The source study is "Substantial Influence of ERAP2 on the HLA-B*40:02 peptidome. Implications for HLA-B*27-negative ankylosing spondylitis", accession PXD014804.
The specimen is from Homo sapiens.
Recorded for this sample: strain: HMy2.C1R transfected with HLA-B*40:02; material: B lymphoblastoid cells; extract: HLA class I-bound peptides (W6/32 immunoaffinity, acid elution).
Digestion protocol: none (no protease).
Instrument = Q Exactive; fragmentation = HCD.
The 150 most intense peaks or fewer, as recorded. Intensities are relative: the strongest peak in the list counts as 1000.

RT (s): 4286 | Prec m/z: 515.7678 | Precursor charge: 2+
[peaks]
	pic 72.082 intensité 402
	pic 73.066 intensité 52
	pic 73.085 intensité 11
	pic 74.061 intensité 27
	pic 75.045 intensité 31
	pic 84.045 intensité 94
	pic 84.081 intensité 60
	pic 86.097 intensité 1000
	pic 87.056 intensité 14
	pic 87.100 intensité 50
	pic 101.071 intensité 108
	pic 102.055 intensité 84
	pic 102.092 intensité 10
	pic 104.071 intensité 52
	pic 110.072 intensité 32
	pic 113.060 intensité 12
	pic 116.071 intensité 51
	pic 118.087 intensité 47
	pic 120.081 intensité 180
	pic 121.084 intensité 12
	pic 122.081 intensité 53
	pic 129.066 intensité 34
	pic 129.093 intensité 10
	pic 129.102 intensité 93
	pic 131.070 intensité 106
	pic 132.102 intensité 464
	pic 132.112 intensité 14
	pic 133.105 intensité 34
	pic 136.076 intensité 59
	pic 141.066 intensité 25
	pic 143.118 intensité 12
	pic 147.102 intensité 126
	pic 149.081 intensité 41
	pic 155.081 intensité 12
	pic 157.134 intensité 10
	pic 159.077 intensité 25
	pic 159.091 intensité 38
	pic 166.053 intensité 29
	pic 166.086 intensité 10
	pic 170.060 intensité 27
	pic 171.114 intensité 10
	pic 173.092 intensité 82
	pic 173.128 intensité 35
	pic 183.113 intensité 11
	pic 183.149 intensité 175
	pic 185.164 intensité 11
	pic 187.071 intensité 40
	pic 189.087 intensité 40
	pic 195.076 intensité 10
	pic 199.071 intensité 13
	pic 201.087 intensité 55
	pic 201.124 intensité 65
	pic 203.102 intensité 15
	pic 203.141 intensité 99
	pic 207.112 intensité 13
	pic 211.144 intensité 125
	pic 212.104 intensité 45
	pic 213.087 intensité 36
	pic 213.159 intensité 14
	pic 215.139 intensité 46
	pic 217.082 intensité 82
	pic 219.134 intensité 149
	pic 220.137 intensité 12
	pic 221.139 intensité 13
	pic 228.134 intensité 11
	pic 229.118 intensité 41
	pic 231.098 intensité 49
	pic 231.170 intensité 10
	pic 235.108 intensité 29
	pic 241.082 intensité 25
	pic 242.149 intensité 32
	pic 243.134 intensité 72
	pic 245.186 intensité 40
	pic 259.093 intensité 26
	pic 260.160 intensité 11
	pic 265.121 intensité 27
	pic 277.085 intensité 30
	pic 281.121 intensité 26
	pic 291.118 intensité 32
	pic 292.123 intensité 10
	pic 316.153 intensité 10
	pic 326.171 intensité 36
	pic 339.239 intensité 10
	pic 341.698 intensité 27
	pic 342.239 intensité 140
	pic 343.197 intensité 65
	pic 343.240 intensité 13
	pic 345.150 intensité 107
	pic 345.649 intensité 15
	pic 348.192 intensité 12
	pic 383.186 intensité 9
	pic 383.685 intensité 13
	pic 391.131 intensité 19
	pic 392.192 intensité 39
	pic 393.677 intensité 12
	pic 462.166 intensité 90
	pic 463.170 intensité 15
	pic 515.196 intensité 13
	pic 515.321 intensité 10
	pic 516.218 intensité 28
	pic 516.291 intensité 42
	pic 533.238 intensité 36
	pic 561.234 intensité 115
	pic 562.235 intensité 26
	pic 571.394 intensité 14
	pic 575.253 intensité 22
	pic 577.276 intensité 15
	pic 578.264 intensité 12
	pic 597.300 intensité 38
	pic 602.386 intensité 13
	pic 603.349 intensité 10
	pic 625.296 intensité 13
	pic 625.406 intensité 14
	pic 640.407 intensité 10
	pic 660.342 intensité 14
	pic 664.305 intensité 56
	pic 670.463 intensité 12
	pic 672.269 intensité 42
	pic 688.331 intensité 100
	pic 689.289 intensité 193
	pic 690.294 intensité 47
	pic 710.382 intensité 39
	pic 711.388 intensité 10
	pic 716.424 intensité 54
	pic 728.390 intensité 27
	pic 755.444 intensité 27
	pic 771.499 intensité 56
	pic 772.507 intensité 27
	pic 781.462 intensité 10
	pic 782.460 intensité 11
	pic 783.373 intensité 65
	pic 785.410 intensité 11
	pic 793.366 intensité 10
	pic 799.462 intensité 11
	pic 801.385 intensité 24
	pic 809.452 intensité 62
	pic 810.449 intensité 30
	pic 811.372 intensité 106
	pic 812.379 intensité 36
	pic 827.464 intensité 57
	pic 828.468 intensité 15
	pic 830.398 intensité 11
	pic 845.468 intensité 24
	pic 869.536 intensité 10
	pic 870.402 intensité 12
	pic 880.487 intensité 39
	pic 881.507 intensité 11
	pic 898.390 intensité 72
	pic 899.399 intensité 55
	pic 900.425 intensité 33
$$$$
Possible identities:
  M[Oxidation]ENAVQPLL - confident
Molecular formula: C44H75N11O15S; Theoretical neutral mass: 1029.5165 Da; Mass error: +4.4 ppm; Intensity explained: 41%; Backbone bonds with an ion: 7 of 8; Source protein: Conserved oligomeric Golgi complex subunit 5 (COG5, Q9UP83); Precursor neutral mass: 1029.521 Da
Peak identities:
- imm V, 72.082
- imm V isotope, 73.085
- imm E-H2O, 84.045
- imm L/I, 86.097
- imm N, 87.056
- imm L/I isotope, 87.100
- imm Q, 101.071
- imm E, 102.055
- y1, 132.102
- y1 isotope, 133.105
- b2-CH4SO, 213.087
- y2, 245.186
- b2, 277.085
- y3, 342.239
- y3 isotope, 343.240
- b3, 391.131
- b4, 462.166
- b4 isotope, 463.170
- a5, 533.238
- b5, 561.234
- b5 isotope, 562.235
- b6-CH4SO, 625.296
- y6, 640.407
- b6-NH3, 672.269
- b6, 689.289
- b6 isotope, 690.294